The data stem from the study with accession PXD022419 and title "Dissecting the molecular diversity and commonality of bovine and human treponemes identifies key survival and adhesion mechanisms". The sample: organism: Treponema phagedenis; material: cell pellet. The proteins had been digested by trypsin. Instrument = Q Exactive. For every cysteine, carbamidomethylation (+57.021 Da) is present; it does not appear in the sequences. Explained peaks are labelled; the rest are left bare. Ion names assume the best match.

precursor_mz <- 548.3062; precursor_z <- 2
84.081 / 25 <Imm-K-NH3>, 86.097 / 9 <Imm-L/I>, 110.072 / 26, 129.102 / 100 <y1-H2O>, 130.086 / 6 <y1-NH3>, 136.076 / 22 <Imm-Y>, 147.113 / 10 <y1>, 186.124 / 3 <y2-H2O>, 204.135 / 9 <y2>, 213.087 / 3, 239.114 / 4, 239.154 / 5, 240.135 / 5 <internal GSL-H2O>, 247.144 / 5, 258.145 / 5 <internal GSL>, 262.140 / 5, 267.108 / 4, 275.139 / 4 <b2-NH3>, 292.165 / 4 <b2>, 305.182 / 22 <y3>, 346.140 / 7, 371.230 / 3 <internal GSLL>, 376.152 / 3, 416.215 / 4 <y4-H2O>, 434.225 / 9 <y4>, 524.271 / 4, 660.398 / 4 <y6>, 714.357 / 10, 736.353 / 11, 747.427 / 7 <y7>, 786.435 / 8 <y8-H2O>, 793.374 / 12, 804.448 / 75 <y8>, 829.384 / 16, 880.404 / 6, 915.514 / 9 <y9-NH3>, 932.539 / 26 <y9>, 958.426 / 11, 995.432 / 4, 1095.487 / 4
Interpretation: YKGSLLETGK
Estimated confidence: confident, 99%
Formula: C49H82N12O16
Explained intensity: 73%
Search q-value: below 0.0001
Stretches of unproven order: none